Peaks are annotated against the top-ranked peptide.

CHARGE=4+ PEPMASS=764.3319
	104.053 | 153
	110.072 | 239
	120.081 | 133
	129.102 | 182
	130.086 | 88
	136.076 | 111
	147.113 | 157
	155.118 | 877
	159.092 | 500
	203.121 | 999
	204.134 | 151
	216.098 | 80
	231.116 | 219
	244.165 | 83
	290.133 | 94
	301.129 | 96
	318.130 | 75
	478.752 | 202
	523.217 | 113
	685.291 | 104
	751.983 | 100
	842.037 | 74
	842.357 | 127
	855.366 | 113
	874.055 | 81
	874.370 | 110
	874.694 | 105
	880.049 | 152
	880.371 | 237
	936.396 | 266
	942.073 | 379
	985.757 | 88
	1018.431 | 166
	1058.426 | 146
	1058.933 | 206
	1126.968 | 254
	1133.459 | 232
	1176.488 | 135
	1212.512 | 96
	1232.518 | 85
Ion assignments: 147.11 -> y1 +K; 204.13 -> y2 +G; 523.22 -> y5 +SCE; 855.37 -> y8 +GFQ; 1018.43 -> y9 +Y; 1133.46 -> y10 +D; 1232.52 -> y11 +V; 685.29 -> y12^2 +H; 1058.43 -> y18^2; 1126.97 -> y19^2 +H; 1176.49 -> y20^2 +V; 842.04 -> y22^3 +TA; 880.05 -> y23^3 +N; 942.07 -> y24^3 +W; 985.76 -> y25^3 +M; 231.12 -> b2 +VM; 129.10 -> y1-H2O; 130.09 -> y1-NH3; 203.12 -> a2; 216.10 -> internal NT; 290.13 -> internal MW-CO; 301.13 -> internal WN; 318.13 -> internal MW; 104.05 -> immonium M; 110.07 -> immonium H; 120.08 -> immonium F; 136.08 -> immonium Y; 159.09 -> immonium W; 1058.93 -> y18^2 iso1
Best hit: VMWNTAVHSEFMHDHVDYGFQSCEGK
Assignment confidence: very high, 99%
Alternative assignments: none close
Mods: none
Monoisotopic mass: 3053.2895 Da
Precursor mass error: +2.9 ppm
Explained intensity: 71%
Bond coverage: 15 of 25
Taxon: Mus musculus
Order taken from the database: T5-A6, S9-D14, G19-Q21, S22-E24

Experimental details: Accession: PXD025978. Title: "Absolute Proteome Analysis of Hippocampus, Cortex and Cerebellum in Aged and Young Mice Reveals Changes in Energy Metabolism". The specimen is from Mus musculus. Experimental condition: strain: C57BL/10J; extract: SDS lysate, MED FASP LysC and trypsin digest. Enzymatic digestion was performed using trypsin. Instrument = Q Exactive HF; fragmentation = HCD.